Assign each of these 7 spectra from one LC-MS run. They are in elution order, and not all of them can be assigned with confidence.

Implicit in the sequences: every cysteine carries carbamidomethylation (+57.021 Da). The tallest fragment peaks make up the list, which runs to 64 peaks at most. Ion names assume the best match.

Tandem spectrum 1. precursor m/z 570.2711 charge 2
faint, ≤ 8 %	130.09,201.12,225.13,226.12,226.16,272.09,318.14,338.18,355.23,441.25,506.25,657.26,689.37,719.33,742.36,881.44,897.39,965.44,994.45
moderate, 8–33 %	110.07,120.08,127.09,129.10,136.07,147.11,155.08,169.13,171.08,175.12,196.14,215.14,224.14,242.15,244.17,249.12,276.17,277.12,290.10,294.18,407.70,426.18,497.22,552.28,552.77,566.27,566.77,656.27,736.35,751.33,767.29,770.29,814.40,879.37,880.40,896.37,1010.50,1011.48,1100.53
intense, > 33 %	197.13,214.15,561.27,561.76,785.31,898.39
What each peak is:
129.10 y1-H2O
130.09 y1-NH3
147.11 y1
214.15 a2
224.14 b2-H2O
225.13 b2-NH3
226.16 y2-H2O
242.15 b2
244.17 y2
355.23 b3
561.27 prec-H2O 2+
561.76 prec-NH3 2+
656.27 y5
719.33 b6-NH3
736.35 b6
767.29 y6-H2O
785.31 y6
879.37 b7-NH3
896.37 b7
898.39 y7
994.45 y8-NH3
1011.48 y8
Top hit: QLLETECPK and a sodium ion in place of a proton (+21.982 Da), position not fixed by the fragments [90%]
Precursor neutral mass: 1138.528 Da

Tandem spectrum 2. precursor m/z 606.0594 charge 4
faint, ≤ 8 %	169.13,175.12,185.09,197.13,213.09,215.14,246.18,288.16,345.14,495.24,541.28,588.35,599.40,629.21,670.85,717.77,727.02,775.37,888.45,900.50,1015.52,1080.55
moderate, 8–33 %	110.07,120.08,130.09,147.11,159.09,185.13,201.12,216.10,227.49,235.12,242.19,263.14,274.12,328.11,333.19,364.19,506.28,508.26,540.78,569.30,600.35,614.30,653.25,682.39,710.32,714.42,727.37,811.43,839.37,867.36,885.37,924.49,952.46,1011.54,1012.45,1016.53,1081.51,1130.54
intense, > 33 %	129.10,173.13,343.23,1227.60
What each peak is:
110.07 imm. H
129.10 y1-H2O
130.09 y1-NH3
147.11 y1
159.09 imm. W
197.13 b5 3+
242.19 b2
246.18 y2
328.11 int(PDD)
343.23 y3
345.14 int(SQE)
495.24 int(PHLM(ox))
508.26 y8 2+
540.78 b9 2+
599.40 y5
614.30 y10 2+
670.85 y11 2+
714.42 y6
727.02 y18 3+
900.50 y7
1015.52 y8
1016.53 y8 isotope
1080.55 b9
1081.51 y18-NH3 2+
1130.54 y9
1227.60 y10
Top hit: IKPHLM(ox)SQELPDDWDKQPVK isolated at M+1 [90%]
Chemical formula: C108H170N28O33S
Protein: Protein disulfide-isomerase (P4HB, P05307)
Taxon: Bos taurus
Precursor neutral mass: 2420.208 Da (M+1 peak)
Order not shown by the fragments: I1-K2, P3-L5, M6-E9, K16-Q17

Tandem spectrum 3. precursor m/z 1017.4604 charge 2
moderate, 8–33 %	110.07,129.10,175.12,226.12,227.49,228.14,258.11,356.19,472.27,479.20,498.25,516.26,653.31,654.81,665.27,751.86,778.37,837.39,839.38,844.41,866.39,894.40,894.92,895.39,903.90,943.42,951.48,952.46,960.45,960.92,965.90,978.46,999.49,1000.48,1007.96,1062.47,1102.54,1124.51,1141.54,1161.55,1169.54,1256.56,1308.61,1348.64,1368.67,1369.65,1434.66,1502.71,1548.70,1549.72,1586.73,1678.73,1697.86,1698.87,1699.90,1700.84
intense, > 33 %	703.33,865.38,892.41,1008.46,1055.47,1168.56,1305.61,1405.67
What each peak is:
110.07 imm. H
175.12 y1
228.14 b2
258.11 int(QE)
356.19 b3
479.20 y4
653.31 y10 2+
665.27 y5
778.37 y6
839.38 y13 2+
865.38 b7
892.41 y7
894.40 y14-H2O 2+
960.45 b8-H2O
978.46 b8
1007.96 prec-H2O 2+
1008.46 prec-NH3 2+
1055.47 y8
1124.51 b9-NH3
1141.54 b9
1168.56 y9
1305.61 y10
1368.67 b11
1434.66 y11
1548.70 y12
Top hit: LNQENEHIYNLWCSGR isolated at M+1 [55%]; or LNQEN(deam)EHIYNLWCSGR [25%]
Precursor neutral mass: 2032.906 Da (M+1 peak)

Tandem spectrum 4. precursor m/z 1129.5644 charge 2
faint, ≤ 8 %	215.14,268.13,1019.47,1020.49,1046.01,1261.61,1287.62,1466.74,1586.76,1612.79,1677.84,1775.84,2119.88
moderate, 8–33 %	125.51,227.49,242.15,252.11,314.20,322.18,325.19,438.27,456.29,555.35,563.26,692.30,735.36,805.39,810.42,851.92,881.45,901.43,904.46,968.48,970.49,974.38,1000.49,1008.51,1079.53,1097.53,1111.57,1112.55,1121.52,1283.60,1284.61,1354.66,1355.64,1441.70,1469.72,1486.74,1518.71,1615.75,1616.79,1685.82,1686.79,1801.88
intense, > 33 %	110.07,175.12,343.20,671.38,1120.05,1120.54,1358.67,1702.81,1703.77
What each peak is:
175.12 y1
215.14 int(TL)
242.15 b2
314.20 int(TLV)
325.19 b3-H2O
343.20 b3
438.27 b4-H2O
456.29 b4
555.35 b5
563.26 y4
692.30 y5
735.36 y12-NH3 2+
805.39 y6
851.92 y14 2+
901.43 y15 2+
904.46 y7
968.48 b17-H2O 2+
1008.51 y17 2+
1019.47 y8
1120.54 prec-NH3 2+
1261.61 y10
1358.67 y11
1469.72 y12-NH3
1486.74 y12
1615.75 y13
1677.84 b15-NH3
1702.81 y14
1801.88 y15
Top hit: LQTLVSEQPNKDVLEQMER isolated at M+1 [90%]
Chemical formula: C95H161N27O34S
Protein: Kinectin 1 (KTN1, A0AAA9SFW6)
Taxon: Bos taurus
Precursor neutral mass: 2257.114 Da (M+1 peak)
Order not shown by the fragments: L1-Q2, N10-K11, Q16-E18

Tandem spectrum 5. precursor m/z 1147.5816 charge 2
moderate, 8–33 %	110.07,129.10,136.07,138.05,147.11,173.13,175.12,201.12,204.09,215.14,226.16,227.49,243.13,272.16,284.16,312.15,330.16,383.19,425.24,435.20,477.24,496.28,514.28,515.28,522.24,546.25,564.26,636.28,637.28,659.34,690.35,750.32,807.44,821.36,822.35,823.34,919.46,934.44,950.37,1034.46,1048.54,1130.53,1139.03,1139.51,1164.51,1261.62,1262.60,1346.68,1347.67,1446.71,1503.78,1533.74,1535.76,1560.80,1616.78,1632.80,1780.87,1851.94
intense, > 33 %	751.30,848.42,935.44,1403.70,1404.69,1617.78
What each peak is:
129.10 y1-H2O
136.07 imm. Y
147.11 y1
215.14 a2
243.13 b2
272.16 int(SIA)
312.15 b3-H2O
330.16 b3
425.24 b4-H2O
435.20 y3
496.28 b5-H2O
514.28 b5
522.24 y4
636.28 y5
659.34 b6-H2O
750.32 y6
821.36 y7
934.44 y8
935.44 y8 isotope
1346.68 y12
1403.70 y13
1404.69 y13 isotope
1616.78 y16
1617.78 y16 isotope
Top hit: ELSIAYGGVGPTTILANNSCQK isolated at M+1 [65%]; or ELSIAYGGVGPTTILAN(deam)NSCQK [30%]
Precursor neutral mass: 2293.149 Da (M+1 peak)

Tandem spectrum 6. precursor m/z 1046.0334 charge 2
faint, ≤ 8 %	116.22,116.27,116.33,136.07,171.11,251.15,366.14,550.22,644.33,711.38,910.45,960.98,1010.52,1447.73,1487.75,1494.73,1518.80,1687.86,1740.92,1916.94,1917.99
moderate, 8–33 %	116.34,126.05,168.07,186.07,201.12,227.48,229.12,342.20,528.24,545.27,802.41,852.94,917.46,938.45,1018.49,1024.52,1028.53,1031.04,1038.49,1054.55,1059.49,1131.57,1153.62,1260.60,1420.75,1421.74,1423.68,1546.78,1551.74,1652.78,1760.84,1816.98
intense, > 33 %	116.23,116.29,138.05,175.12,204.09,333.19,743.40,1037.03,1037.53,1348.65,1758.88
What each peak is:
171.11 b2
175.12 y1
201.12 int(SI)
229.12 int(EV)
333.19 y3
342.20 int(LEV)
528.24 y5-NH3
545.27 y5
644.33 y6
743.40 y7
917.46 y17 2+
938.45 b9
960.98 y18 2+
1037.03 prec-H2O 2+
1037.53 b10
1054.55 y10
1153.62 y11
1348.65 b13
1447.73 b14
1518.80 a15
1546.78 b15
1758.88 b17
1916.94 b19
Top hit: VASESISLEVPVDVVPDSAR + a sodium ion in place of a proton (+21.982 Da) (site open) [40%]
Precursor neutral mass: 2090.052 Da

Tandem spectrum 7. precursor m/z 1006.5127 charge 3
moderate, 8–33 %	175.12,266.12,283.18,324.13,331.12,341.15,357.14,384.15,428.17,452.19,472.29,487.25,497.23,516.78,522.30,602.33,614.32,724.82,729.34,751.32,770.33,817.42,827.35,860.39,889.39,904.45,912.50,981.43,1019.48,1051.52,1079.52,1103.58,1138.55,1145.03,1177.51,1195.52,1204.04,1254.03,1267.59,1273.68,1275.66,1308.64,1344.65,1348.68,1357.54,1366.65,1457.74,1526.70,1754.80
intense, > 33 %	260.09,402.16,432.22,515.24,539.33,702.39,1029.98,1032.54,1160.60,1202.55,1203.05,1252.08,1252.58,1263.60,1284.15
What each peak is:
175.12 y1
428.17 b5
432.22 y4
516.78 y10 2+
602.33 y6
770.33 b9
827.35 b10
1032.54 y10
1103.58 y11
1160.60 y12
1177.51 b14-H2O
1195.52 b14
1273.68 y13
Top hit: GPSGEP(ox)GTAGPP(ox)GTPGPQGLLGAP(ox)GFLGLP(ox)GSR [35%]
Precursor neutral mass: 3016.516 Da

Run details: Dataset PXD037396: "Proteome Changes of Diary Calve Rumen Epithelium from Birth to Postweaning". Sample origin: Bos taurus. Recorded for this sample: strain: Holstein; material: rumen epithelium. The protein sample was treated with trypsin for digestion. The spectra come from Q Exactive HF, and fragmentation was by HCD.